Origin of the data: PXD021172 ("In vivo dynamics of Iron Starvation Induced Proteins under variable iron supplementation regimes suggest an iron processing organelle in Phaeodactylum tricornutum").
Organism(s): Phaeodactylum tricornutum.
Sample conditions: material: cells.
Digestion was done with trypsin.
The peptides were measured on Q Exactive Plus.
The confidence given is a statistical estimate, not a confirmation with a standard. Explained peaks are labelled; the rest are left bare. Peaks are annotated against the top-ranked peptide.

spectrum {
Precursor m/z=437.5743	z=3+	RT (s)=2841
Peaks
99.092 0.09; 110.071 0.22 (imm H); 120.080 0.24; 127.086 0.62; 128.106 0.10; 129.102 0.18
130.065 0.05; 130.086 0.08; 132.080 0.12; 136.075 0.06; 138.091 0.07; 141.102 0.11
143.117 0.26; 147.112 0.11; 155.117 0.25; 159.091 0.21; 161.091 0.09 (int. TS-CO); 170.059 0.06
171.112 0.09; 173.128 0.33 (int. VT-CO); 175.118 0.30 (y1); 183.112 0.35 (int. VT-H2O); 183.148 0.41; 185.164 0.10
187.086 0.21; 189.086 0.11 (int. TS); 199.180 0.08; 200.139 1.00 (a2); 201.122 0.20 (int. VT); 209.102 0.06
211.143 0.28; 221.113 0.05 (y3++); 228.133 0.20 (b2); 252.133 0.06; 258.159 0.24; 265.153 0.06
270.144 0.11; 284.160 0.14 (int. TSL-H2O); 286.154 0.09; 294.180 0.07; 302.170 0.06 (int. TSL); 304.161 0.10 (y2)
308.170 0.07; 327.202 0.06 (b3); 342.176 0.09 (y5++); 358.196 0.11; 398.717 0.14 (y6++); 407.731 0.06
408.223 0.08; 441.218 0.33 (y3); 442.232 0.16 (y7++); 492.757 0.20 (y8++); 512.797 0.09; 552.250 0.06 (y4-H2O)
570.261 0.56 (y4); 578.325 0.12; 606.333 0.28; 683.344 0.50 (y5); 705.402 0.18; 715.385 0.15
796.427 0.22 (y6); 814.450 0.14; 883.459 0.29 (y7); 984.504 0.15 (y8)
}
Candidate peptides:
  NLVTSLIEHER	99%
PTMs: none
Theoretical neutral mass: 1309.6990 Da
Share of listed intensity explained: 51%
Cleavages seen: 9 of 10
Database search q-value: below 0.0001
Organism: Phaeodactylum tricornutum
Precursor neutral mass: 1309.701 Da